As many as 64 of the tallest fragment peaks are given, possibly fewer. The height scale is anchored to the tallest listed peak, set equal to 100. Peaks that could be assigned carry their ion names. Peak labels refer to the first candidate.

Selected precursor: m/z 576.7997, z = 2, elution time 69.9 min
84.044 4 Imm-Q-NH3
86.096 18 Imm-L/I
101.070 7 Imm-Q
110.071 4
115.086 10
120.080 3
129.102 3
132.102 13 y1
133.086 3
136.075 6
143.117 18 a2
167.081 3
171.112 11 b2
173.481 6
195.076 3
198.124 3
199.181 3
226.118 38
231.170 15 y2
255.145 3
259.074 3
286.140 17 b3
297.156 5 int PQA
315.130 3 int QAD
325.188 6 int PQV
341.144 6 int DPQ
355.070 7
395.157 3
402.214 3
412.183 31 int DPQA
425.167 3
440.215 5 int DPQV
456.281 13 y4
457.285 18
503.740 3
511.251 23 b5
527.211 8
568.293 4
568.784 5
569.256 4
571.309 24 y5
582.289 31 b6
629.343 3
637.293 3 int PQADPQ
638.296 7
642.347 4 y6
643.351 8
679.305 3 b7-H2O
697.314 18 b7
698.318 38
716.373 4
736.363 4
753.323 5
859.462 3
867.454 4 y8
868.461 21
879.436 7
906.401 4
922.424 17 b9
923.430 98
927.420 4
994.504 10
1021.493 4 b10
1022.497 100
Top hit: GLDPQADPQVL (0.99)
Modified residues: none
Monoisotopic mass: 1151.5823 Da
Precursor error: +2.2 ppm
Matched intensity: 39%
Backbone bonds with an ion: 7 of 10
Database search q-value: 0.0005
Organism: Homo sapiens
Stretches of unproven order: G1-L2, P4-Q5, P8-Q9

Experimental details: Source organism: Homo sapiens. The sample: run type: fraction series; strain: SK-N-MC expressing HLA-A*02:01; material: cells; health: Ewing sarcoma; treatment: untreated; extract: HLA class I peptides (bb7.2 immunoprecipitation); fraction: 8. No protease digestion was performed before the peptides were measured. Source instrument: Orbitrap Fusion.